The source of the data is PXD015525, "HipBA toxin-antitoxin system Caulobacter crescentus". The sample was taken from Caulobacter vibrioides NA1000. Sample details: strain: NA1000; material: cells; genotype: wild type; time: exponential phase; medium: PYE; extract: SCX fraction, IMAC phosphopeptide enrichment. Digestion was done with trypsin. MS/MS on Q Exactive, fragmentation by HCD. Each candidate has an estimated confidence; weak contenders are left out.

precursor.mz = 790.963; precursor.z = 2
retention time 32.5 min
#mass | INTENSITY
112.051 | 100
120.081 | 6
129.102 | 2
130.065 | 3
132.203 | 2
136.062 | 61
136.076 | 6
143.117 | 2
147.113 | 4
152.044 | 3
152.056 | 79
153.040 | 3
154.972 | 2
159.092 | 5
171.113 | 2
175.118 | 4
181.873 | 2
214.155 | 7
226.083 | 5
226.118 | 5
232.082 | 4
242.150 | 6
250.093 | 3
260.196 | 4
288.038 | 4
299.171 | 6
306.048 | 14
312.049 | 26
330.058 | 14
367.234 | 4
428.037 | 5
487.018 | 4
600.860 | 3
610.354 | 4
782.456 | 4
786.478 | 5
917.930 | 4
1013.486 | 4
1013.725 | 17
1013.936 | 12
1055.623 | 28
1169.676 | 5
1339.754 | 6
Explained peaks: 147.113 [y1], 260.196 [y2], 1055.623 [y10], 1169.676 [y11], 242.150 [b2], 299.171 [b3], 129.102 [y1-H2O], 214.155 [a2], 159.092 [W immonium]
Assignment: QLGLNPATGLAVWLK
Confidence: 99%
Formula: C74H121N19O19; Calculated mass: 1579.9086 Da; Backbone bonds with an ion: 6 of 14; Organism: Caulobacter vibrioides; Observed mass: 1579.911 Da